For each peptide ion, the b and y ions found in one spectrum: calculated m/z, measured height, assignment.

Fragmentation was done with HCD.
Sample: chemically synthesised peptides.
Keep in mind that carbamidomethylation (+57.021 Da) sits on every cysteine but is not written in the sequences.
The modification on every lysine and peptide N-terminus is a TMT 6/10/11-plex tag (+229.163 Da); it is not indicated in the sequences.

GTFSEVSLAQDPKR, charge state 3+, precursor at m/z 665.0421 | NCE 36
175.119		122 y1
287.192		24 b1
315.218		999 y3(2+)
388.239		49 b2
535.308		49 b3
621.872		73 y9(2+)
622.340		73 b4
629.430		195 y3
729.909		49 y11(2+)
751.382		244 b5
803.444		49 y12(2+)
850.451		97 b6
853.967		24 y13(2+)
872.515		24 y5
910.004		73 b13(2+)
937.483		122 b7
943.552		49 y6
1050.567		49 b8
1121.604		49 b9
1143.668		49 y8
1364.690		244 b11

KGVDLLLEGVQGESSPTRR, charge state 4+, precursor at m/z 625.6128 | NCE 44
175.119		250 y1
265.164		40 y4(2+)
294.218		20 b1(2+)
308.680		20 y5(2+)
322.728		40 b2(2+)
331.220		20 y2
352.196		60 y6(2+)
372.263		40 b3(2+)
429.776		999 b4(2+)
445.228		20 y8(2+)
486.318		460 b5(2+)
509.257		20 y9(2+)
542.860		549 b6(2+)
587.302		60 y11(2+)
587.428		20 b1
599.402		160 b7(2+)
616.353		10 y5
644.450		10 b2
651.823		20 y12(2+)
663.924		90 b8(2+)
692.434		150 b9(2+)
708.365		20 y13(2+)
764.908		20 y14(2+)
821.450		30 y15(2+)
858.545		100 b4
889.449		30 y8
971.629		50 b5
1017.507		40 y9
1084.713		40 b6
1197.797		10 b7

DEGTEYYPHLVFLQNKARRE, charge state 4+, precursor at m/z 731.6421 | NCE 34
148.060		80 y1
304.162		50 y2
345.197		190 b1
474.240		90 b2
531.261		90 b3
565.833		20 y7(2+)
580.679		210 y12(3+)
613.030		539 y13(3+)
622.375		70 y8(2+)
632.309		180 b4
661.299		140 b9(2+)
667.385		60 y14(3+)
695.909		150 y9(2+)
717.841		30 b10(2+)
745.444		380 y10(2+)
761.352		999 b5
801.986		529 y11(2+)
870.515		350 y12(2+)
919.042		749 y13(2+)
924.415		649 b6
1000.573		60 y14(2+)
1087.478		260 b7

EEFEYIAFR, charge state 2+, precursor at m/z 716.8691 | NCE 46
175.119		400 y1
322.187		50 y2
359.213		190 b1
393.224		70 y3
488.255		400 b2
506.309		60 y4
635.324		340 b3
669.372		150 y5
764.366		999 b4
798.414		40 y6
927.430		360 b5
945.483		100 y7
1040.514		50 b6
1074.526		80 y8
1111.551		20 b7

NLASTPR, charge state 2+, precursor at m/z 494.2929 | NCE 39
175.119		999 y1
272.172		448 y2
344.213		637 b1
457.297		655 b2
460.251		172 y4
528.334		603 b3
531.289		362 y5
615.366		810 b4
644.373		241 y6
716.414		603 b5

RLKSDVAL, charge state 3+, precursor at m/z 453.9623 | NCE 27
132.102		874 y1
193.639		125 b1(2+)
203.139		500 y2
529.840		874 b5(2+)
579.374		500 b6(2+)
614.893		999 b7(2+)

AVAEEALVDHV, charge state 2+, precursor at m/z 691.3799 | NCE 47
118.086		30 y1
255.145		380 y2
301.207		619 b1
370.172		100 y3
400.276		480 b2
471.313		400 b3
600.355		639 b4
729.398		999 b5
800.435		609 b6
913.519		100 b7
1127.615		30 b9

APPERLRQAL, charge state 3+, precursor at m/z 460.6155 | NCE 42
132.102		110 y1
203.139		30 y2
301.207		999 b1
378.746		50 y6(2+)
390.732		90 b5(2+)
398.260		120 b2
447.274		30 b6(2+)
487.299		80 y4
491.793		30 y8(2+)
495.313		10 b3
525.325		90 b7(2+)
540.320		120 y9(2+)
600.383		60 y5
624.355		40 b4
982.579		10 y8

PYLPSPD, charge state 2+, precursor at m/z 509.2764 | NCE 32
231.098		999 y2
318.130		30 y3
415.182		40 y4
490.286		230 b2
603.370		609 b3
700.423		40 b4
787.455		440 b5

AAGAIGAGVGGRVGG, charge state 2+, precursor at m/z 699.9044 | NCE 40
133.061		30 y2
232.129		120 y3
301.207		949 b1
372.244		490 b2
388.230		60 y4
429.266		579 b3
445.252		70 y5
500.303		999 b4
502.273		170 y6
584.343		350 b12(2+)
601.342		90 y7
613.387		500 b5
658.363		160 y8
670.409		500 b6
729.400		140 y9
741.446		310 b7
786.422		539 y10
798.467		729 b8
897.536		200 b9
899.506		280 y11
954.557		80 b10
970.543		140 y12
1011.578		90 b11
1027.564		450 y13
1098.601		519 y14